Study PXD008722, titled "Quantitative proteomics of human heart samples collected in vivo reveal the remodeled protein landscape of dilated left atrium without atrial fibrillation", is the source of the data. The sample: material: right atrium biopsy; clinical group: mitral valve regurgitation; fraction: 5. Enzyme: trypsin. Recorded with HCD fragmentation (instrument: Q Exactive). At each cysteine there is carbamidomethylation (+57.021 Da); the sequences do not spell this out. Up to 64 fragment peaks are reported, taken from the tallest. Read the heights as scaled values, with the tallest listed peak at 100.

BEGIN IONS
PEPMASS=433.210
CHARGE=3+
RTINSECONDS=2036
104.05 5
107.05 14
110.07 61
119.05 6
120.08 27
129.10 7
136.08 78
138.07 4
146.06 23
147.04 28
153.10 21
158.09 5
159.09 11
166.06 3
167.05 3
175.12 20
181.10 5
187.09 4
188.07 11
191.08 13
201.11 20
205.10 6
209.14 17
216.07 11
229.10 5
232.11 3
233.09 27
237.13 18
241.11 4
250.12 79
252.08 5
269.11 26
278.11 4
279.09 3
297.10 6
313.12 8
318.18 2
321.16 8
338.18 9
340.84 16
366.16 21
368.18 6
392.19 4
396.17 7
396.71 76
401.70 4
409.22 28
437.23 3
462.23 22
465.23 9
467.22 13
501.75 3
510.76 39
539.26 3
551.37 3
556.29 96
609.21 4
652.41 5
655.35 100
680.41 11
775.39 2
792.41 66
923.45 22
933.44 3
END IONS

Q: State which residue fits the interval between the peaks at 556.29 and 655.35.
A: The separation is 99.06, consistent with valine (V) at residue mass 99.07.

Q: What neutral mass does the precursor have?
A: The calculation (m/z − 1.00728) × 3 returns 1296.608 Da.

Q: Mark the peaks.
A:
175.12  y1
338.18  y2
409.22  y3
556.29  y4
655.35  y5
792.41  y6
396.71  y6(2+)
923.45  y7
462.23  y7(2+)
510.76  y8(2+)
340.84  y8(3+)
278.11  b2
158.09  y1-NH3
321.16  y2-NH3
392.19  y3-NH3
539.26  y4-NH3
775.39  y6-NH3
250.12  a2
201.11  int. PM-CO
209.14  int. HV-CO
229.10  int. PM
237.13  int. HV
241.11  int. MH-CO
269.11  int. MH
318.18  int. VFA
366.16  int. PMH
368.18  int. MHV
465.23  int. PMHV
104.05  M immonium
110.07  H immonium
120.08  F immonium
136.08  Y immonium

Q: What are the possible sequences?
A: NYPMHVFAYR, 99%